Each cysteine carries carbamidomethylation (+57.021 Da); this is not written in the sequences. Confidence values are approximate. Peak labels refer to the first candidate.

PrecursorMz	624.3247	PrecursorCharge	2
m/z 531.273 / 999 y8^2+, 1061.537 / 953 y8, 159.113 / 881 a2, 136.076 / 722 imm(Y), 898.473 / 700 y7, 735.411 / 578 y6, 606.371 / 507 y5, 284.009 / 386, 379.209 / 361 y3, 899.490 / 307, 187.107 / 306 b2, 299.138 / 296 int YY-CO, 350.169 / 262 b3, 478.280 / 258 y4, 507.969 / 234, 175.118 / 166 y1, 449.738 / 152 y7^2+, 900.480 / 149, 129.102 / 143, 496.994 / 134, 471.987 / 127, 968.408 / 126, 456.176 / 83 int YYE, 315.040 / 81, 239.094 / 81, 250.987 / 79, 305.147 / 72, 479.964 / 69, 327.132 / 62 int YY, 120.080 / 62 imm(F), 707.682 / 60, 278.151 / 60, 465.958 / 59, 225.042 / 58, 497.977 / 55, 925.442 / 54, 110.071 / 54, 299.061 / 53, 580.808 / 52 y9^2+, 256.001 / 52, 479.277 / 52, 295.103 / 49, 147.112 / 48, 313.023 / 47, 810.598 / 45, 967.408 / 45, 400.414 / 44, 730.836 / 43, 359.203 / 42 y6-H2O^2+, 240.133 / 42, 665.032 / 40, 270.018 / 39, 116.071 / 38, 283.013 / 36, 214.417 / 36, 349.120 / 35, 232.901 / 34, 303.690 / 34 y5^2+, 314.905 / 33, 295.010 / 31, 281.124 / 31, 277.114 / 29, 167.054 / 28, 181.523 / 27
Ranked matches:
- SVYYEKVGFR, 0.99
Modified residues: none; Precursor error: +0.2 ppm; Protein match: TBC1 domain family member 7 (TBC1D7, Q9P0N9); Organism: Homo sapiens; Precursor neutral mass: 1246.635 Da; Order taken from the database: G8-F9

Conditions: Sampled organism(s): Homo sapiens. The digesting enzyme was trypsin. The data were collected using HCD fragmentation.